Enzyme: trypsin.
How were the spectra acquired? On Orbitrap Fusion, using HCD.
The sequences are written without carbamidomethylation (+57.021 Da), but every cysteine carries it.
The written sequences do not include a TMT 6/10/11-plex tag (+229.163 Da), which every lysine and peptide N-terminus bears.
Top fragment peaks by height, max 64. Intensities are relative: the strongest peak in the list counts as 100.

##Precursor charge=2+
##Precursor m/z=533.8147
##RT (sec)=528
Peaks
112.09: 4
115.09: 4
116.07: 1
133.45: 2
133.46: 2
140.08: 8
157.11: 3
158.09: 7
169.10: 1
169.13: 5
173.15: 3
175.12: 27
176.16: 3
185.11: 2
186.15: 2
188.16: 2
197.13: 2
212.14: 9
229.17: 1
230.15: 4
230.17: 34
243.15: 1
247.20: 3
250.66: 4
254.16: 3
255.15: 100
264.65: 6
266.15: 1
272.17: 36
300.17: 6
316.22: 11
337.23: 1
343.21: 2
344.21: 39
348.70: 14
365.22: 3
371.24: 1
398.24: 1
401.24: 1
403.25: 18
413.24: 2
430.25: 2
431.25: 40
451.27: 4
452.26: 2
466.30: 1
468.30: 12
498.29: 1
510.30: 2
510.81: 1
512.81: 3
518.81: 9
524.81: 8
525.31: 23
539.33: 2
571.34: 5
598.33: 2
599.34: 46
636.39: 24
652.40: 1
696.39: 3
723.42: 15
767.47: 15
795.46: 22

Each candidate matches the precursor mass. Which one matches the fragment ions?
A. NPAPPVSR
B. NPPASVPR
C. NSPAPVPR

C fits best.

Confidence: 99%
Labelled peaks: 175.12 y1; 272.17 y2; 371.24 y3; 468.30 y4; 539.33 y5; 636.39 y6; 723.42 y7; 344.21 b1; 431.25 b2; 599.34 b4; 696.39 b5; 795.46 b6; 157.11 y1-H2O; 158.09 y1-NH3; 254.16 y2-H2O; 255.15 y2-NH3; 451.27 y4-NH3; 413.24 b2-H2O; 316.22 a1; 403.25 a2; 571.34 a4; 767.47 a6; 524.81 precursor-H2O^2+; 525.31 precursor-NH3^2+; 169.10 PA internal; 169.13 PV-CO internal; 197.13 PV internal; 266.15 PAP internal; 365.22 PAPV internal; 112.09 immonium R-NH3; 230.17 intact tag